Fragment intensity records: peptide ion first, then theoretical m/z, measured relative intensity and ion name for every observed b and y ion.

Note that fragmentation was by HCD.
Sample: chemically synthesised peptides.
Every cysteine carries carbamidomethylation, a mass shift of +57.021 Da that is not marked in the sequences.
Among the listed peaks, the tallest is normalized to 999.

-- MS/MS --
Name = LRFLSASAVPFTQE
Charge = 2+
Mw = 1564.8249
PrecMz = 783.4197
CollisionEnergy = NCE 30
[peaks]
148.060,9 [y1+]
270.192,11 [b2+]
276.119,105 [y2+]
377.167,166 [y3+]
388.227,2 [b7++]
417.261,7 [b3+]
423.745,9 [b8++]
473.279,9 [b9++]
521.806,8 [b10++]
524.235,23 [y4+]
530.345,17 [b4+]
617.377,11 [b5+]
621.288,485 [y5+]
645.864,3 [b12++]
688.414,21 [b6+]
720.356,21 [y6+]
775.446,29 [b7+]
846.483,273 [b8+]
945.552,999 [b9+]
1042.604,7 [b10+]
1189.673,97 [b11+]
1290.720,58 [b12+]
1418.779,3 [b13+]

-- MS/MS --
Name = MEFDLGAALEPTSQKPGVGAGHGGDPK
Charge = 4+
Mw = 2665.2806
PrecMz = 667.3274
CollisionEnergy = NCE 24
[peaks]
147.113,40 [y1+]
244.166,999 [y2+]
261.090,349 [b2+]
408.159,60 [b3+]
473.235,8 [y5+]
523.186,122 [b4+]
524.762,17 [y12++]
530.606,181 [y17+++]
573.620,30 [y18+++]
588.810,8 [y13++]
610.294,5 [y6+]
611.315,36 [y19+++]
634.994,45 [y20+++]
636.270,115 [b5+]
652.839,21 [y14++]
658.673,29 [y21+++]
677.680,136 [y22+++]
693.291,34 [b6+]
696.355,28 [y15++]
715.375,63 [y23+++]
738.353,81 [y8+]
746.879,32 [y16++]
753.717,34 [y24+++]
764.328,67 [b7+]
795.405,786 [y17++]
802.740,138 [y25+++]
808.381,191 [b25+++]
835.365,119 [b8+]
845.754,9 [y26+++]
859.926,176 [y18++]
894.443,376 [y10+]
916.469,94 [y19++]
948.450,46 [b9+]
951.464,85 [y11+]
951.987,107 [y20++]
987.506,18 [y21++]
1000.493,5 [b20++]
1016.016,57 [y22++]
1048.517,30 [y12+]
1072.558,9 [y23++]
1077.492,26 [b10+]
1130.072,6 [y24++]
1176.612,6 [y13+]

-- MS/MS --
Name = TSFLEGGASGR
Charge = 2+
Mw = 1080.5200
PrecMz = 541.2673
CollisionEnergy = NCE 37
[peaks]
175.119,71 [y1+]
189.087,153 [b2+]
232.140,35 [y2+]
317.151,2 [y7++]
319.172,47 [y3+]
336.155,114 [b3+]
373.693,3 [y8++]
390.210,50 [y4+]
447.227,124 [y9++]
447.231,124 [y5+]
449.239,16 [b4+]
504.252,927 [y6+]
633.295,999 [y7+]
746.379,499 [y8+]
893.448,210 [y9+]
980.480,35 [y10+]

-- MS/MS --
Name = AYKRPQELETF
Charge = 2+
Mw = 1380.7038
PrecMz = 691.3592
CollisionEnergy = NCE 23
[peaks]
166.086,88 [y1+]
235.108,25 [b2+]
267.134,353 [y2+]
363.203,7 [b3+]
396.177,53 [y3+]
437.233,11 [b7++]
493.775,97 [b8++]
509.261,27 [y4+]
510.261,7 [y8++]
519.304,106 [b4+]
558.296,584 [b9++]
574.309,86 [y9++]
608.820,999 [b10++]
638.303,14 [y5+]
655.841,27 [y10++]
744.415,50 [b6+]
863.415,72 [y7+]
873.458,100 [b7+]
986.542,139 [b8+]
1019.516,58 [y8+]
1115.584,297 [b9+]
1147.611,27 [y9+]
1216.632,29 [b10+]